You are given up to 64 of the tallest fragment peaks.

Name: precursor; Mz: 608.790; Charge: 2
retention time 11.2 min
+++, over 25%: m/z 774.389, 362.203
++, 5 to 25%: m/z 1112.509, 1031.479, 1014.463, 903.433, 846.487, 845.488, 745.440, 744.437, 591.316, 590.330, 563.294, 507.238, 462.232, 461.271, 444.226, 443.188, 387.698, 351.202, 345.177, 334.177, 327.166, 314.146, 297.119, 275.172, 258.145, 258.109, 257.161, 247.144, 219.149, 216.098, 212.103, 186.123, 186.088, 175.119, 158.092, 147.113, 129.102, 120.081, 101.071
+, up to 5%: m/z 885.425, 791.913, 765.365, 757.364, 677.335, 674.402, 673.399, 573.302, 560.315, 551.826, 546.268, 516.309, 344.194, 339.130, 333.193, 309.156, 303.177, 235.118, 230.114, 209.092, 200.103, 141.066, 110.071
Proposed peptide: NAQEPNPYQR
Estimated probability: 99%
Mods: none; Monoisotopic mass: 1215.5632 Da; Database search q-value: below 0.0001; Protein match: Uncharacterized protein (Amuc_1530, B2ULG4); Precursor neutral mass: 1215.565 Da; Order taken from the database: N1-A2, P7-Y8
Marked peaks: 101.071 (immonium Q); 158.092 (a2); 175.119 (y1); 186.088 (b2); 297.119 (b3-NH3); 303.177 (y2); 309.156 (int(PNP)); 314.146 (b3); 387.698 (y6++); 443.188 (b4); 507.238 (y8-H2O++); 546.268 (y4-NH3); 563.294 (y4); 677.335 (y5); 757.364 (y6-NH3); 774.389 (y6); 885.425 (y7-H2O); 903.433 (y7); 1014.463 (y8-NH3)
Probable co-eluting peptide: LAGKTAIVTGAGR, 2+, precursor 607.86. Ions: 560.315 (y6); 673.399 (y7); 744.437 (y8); 845.488 (y9)

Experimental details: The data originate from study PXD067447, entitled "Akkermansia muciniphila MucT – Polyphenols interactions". Sample origin: Akkermansia muciniphila ATCC BAA-835. Conditions of this sample: strain: MucT (ATCC BAA-835); material: cells; medium: basal medium; treatment: vehicle control; time: 21 h. Digestion: trypsin. For these measurements the instrument was Orbitrap Exploris 480 and fragmentation was done by HCD.